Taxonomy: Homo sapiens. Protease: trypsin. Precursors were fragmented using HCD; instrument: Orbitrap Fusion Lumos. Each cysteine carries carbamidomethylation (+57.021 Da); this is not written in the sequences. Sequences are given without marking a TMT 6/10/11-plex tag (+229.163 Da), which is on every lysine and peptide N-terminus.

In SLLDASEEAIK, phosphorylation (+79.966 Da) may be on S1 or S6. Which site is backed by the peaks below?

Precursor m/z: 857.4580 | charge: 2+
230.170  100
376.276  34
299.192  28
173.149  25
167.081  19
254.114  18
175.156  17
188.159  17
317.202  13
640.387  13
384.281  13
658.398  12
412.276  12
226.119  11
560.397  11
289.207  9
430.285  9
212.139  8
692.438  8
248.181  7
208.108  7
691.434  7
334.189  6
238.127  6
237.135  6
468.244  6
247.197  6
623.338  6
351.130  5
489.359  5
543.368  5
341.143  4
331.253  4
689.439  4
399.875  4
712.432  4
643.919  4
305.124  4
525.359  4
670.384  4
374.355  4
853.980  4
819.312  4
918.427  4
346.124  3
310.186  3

On the basis of b1 at 317.202, b2 at 430.285 and b4 at 658.398, the site that fits is S6, not S1. Site: S6. Peptide: SLLDAS(+79.97)EEAIK.

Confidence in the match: fairly high, 90%
Close rivals: S(+79.97)LLDASEEAIK | very low, 10%
What each peak is (best match): y1 376.276, y2 489.359, y3 560.397, y4 689.439, b1 317.202, b2 430.285, b3 543.368, b4 658.398, b2-H2O 412.276, b3-H2O 525.359, b4-H2O 640.387, a1 289.207, cleaved tag 230.170